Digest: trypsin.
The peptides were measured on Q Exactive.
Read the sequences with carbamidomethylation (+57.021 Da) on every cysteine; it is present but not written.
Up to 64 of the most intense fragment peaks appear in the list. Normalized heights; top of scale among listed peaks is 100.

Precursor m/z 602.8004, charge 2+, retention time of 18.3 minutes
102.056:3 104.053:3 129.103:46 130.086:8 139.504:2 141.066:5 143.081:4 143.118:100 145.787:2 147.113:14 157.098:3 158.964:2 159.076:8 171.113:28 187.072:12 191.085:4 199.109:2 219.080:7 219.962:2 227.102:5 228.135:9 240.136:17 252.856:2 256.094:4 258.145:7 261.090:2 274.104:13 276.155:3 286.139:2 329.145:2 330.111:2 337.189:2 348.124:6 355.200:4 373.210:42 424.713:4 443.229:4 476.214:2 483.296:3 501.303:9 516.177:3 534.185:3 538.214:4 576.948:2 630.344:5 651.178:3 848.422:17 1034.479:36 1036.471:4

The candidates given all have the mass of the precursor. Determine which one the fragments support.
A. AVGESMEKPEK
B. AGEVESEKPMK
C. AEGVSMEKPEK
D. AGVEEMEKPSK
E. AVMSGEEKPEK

The answer is AVGESMEKPEK, option A. How many b and y ions match? 10 for A, 3 for B, 7 for C, 4 for D and 7 for E.

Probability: 99%
Ion assignments:
- 147.11: y1
- 276.16: y2
- 373.21: y3
- 501.30: y4
- 630.34: y5
- 848.42: y7
- 424.71: y7²⁺
- 1034.48: y9
- 171.11: b2
- 228.14: b3
- 129.10: y1-H2O
- 130.09: y1-NH3
- 258.15: y2-H2O
- 355.20: y3-H2O
- 483.30: y4-H2O
- 143.12: a2
- 157.10: internal-VG
- 159.08: internal-GE-CO
- 187.07: internal-GE
- 191.09: internal-SM-CO
- 199.11: internal-PE-CO
- 219.08: internal-SM
- 227.10: internal-PE
- 256.09: internal-GES-H2O
- 261.09: internal-ME
- 274.10: internal-GES
- 286.14: internal-VGE
- 330.11: internal-ESM-H2O
- 348.12: internal-ESM
- 102.06: immonium E
- 104.05: immonium M